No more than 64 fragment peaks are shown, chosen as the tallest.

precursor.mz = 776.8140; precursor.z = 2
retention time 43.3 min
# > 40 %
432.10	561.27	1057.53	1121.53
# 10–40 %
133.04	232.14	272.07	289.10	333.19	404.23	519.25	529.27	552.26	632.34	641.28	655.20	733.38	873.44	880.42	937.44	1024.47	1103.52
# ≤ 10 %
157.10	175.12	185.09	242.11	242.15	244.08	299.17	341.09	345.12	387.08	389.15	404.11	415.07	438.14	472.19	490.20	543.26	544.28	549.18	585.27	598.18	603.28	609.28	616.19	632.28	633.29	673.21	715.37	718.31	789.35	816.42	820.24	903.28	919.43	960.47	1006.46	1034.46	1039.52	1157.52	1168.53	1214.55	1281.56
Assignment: C(cam)Q(-nh3)C(cam)PSGM(ox)TLDATGR
Reliability: 90%
Competing matches: nothing close
Calculated monoisotopic mass: 1551.6116 Da | Cleavages seen: 12 of 13 | Protein match: Fibrillin-1 (FBN1, P35555) | Organism: Homo sapiens | Measured neutral mass: 1551.613 Da
Peak identities: y11 = 1121.53; y11^2+ = 561.27; b3 = 432.10; y11-64 = 1057.53; y9 = 937.44; y7 = 733.38; y5 = 519.25; a1 = 133.04; y4 = 404.23; b2 = 272.07; y2 = 232.14; y12^2+ = 641.28; y10 = 1024.47; y3 = 333.19; y9-64 = 873.44; y6 = 632.34; y11-18^2+ = 552.26; y11-64^2+ = 529.27; y11-18 = 1103.52; b6-18 = 655.20; y8 = 880.42; int(PSGM(ox)) = 389.15; y10-64 = 960.47; a3 = 404.11; y8-64 = 816.42; y12-18^2+ = 632.28; y10-18 = 1006.46; b3-17 = 415.07; int(PS) = 185.09; y12-64^2+ = 609.28; b6 = 673.21; a2 = 244.08; y1 = 175.12; int(PS-28) = 157.10; b5-18 = 598.18; y7-18 = 715.37; int(PSGM(ox)T) = 490.20; b7 = 820.24; b8-18 = 903.28; int(C(cam)PS) = 345.12; y9-18 = 919.43; b5 = 616.19; y12 = 1281.56; int(PSG) = 242.11; int(PSGM(ox)TL) = 603.28

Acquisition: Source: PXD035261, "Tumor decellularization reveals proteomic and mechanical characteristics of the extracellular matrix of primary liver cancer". The sample analysed here came from Homo sapiens. Enzymatic digestion was performed using trypsin. Spectra from Orbitrap Fusion Lumos, fragmentation method HCD.